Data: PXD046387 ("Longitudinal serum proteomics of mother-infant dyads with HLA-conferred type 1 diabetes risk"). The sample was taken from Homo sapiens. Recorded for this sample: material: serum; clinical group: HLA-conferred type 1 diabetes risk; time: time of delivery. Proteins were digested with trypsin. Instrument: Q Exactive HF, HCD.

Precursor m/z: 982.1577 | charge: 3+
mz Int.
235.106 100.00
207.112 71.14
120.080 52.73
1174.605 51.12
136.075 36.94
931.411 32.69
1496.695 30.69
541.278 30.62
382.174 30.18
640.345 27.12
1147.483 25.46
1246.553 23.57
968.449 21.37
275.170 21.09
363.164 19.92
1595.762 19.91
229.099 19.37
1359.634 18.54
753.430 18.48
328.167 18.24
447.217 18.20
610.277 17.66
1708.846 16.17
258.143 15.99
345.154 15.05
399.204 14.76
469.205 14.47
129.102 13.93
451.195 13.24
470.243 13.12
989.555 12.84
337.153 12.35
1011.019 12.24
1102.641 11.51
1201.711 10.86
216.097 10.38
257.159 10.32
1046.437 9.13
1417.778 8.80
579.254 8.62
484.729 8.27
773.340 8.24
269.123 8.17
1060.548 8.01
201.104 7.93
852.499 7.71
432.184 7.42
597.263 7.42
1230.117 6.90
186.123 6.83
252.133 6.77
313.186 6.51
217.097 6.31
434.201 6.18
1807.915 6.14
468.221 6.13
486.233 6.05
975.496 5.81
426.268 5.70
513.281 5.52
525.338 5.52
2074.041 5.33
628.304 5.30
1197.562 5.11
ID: AYFSQPMVAAAVIVHLVTDGTYYGDQK, probability 99%
Formula: C135H202N32O40S | Monoisotopic mass: 2943.4477 Da | Mass error: +1.2 ppm | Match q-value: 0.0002 | Protein's organism: Homo sapiens
Peak annotations: 275.17 y2; 447.22 y4; 610.28 y5; 773.34 y6; 931.41 y8; 1046.44 y9; 1147.48 y10; 1246.55 y11; 1359.63 y12; 1496.70 y13; 1595.76 y14; 1708.85 y15; 1807.92 y16; 975.50 y18²⁺; 1011.02 y19²⁺; 1060.55 y20²⁺; 1174.61 y22²⁺; 235.11 b2; 382.17 b3; 469.21 b4; 597.26 b5; 129.10 y1-H2O; 257.16 y2-H2O; 258.14 y2-NH3; 1230.12 y23-NH3²⁺; 217.10 b2-H2O; 451.20 b4-H2O; 579.25 b5-H2O; 207.11 a2; 201.10 int. PM-CO; 216.10 int. SQ; 229.10 int. PM; 313.19 int. VAAA; 328.17 int. PMV; 345.15 int. FSQ-H2O; 363.16 int. FSQ; 399.20 int. PMVA; 470.24 int. PMVAA; 541.28 int. PMVAAA; 120.08 imm(F); 136.08 imm(Y)